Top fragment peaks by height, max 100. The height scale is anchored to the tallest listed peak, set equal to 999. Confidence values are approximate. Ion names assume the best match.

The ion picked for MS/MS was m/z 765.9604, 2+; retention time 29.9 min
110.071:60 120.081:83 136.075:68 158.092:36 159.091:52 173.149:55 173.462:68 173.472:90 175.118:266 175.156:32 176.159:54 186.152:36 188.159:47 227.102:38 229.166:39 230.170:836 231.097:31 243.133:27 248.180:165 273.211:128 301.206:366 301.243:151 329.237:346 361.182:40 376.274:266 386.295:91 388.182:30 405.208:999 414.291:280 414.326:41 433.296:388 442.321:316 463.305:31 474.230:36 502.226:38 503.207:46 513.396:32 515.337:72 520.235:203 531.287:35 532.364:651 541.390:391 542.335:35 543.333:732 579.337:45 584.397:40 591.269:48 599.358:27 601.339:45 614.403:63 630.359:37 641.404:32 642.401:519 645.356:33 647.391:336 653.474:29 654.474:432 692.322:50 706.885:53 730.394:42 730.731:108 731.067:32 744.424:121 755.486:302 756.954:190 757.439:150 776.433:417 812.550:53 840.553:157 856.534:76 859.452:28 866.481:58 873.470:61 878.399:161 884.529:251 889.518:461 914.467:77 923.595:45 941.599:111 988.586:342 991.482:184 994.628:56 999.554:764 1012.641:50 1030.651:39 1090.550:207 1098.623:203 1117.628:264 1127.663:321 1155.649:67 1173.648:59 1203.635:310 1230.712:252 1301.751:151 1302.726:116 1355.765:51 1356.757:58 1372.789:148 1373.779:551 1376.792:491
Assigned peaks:
- 230.170: intact tag
- 243.133: internal-LE
- 273.211: a1
- 301.206: b1
- 376.274: y1
- 386.295: a2
- 414.291: b2
- 433.296: y2
- 515.337: a3
- 532.364: y3
- 543.333: b3
- 614.403: a4
- 630.359: y4-NH3
- 642.401: b4
- 647.391: y4
- 755.486: b5
- 756.954: precursor-H2O^2
- 757.439: precursor-NH3^2
- 776.433: y5
- 856.534: a6
- 884.529: b6
- 889.518: y6
- 988.586: y7
- 999.554: b7
- 1098.623: b8
- 1117.628: y8
- 1155.649: b9
- 1230.712: y9
Assignment: (tmt)-ALEVLEDVGK(tmt) (confidence 0.99)
Modified residues: a TMT 6/10/11-plex tag on the N-terminus and a TMT 6/10/11-plex tag on K10
Molecular formula: C63[13C]8H121N13[15N]2O21
Calculated mass: 1529.9071 Da
Mass error: -0.5 ppm
Intensity explained: 50%
Cleavages seen: 9 of 9
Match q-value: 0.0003
Neutral mass: 1529.906 Da
Residues whose order the peaks leave open: none
Likely also present: (tmt)-VIVLWTANTER, charge 2, m/z 765.94; its peaks: y1 175.118, y3 405.208, b2 442.321, b3 541.390, b4 654.474, b5 840.553, b6 941.599, b7 1012.641

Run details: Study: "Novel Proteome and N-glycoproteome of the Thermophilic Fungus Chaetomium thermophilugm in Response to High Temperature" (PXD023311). Taxon: Thermochaetoides thermophila. Conditions of this sample: strain: CGMCC 3.17990; material: mycelium; medium: CCM medium; time: 3 days growth; temperature: 30, 50 and 55 °C mixed in one TMT set; fraction: 11. Protease: trypsin. Fragmentation by HCD; spectra measured on Q Exactive Plus.